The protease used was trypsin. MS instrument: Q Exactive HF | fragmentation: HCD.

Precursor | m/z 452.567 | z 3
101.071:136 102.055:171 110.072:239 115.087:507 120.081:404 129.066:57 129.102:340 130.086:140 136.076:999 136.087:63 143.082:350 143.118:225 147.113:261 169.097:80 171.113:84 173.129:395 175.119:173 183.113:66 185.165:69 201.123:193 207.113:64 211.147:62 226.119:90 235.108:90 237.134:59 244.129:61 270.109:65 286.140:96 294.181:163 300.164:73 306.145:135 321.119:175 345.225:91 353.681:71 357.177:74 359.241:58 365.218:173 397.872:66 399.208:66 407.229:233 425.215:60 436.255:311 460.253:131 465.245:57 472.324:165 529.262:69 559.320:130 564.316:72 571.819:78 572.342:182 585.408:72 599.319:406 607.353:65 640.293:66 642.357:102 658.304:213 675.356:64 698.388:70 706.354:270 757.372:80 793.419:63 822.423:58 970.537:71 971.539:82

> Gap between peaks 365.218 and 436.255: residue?
Subtraction gives 71.037, which matches the residue mass of alanine (A) (71.037).

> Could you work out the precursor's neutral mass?
That works out to 1354.679 Da: (m/z − 1.00728) × 3.

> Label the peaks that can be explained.
136.08  Imm-Y
599.32  y5
120.08  Imm-F
129.10  y1-H2O
436.26  y4
147.11  y1
658.30  b6
365.22  y3
102.06  Imm-E
294.18  y2
130.09  y1-NH3
306.15  int YAA
286.14  int VGE
226.12  b2-H2O
757.37  b7
300.16  y5^2
698.39  y6
529.26  b5
183.11  y3^2
640.29  b6-H2O
244.13  b2

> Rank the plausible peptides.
{"DKVGEEVYAAFK": 0.99}

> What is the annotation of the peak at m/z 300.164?
m/z 300.164 is identified as y5^2, representing the last 5 residues (YAAFK), charge 2+.

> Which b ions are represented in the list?
b2, b5, b6 and b7.

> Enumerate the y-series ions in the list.
y1, y2, y3, y4, y5 and y6.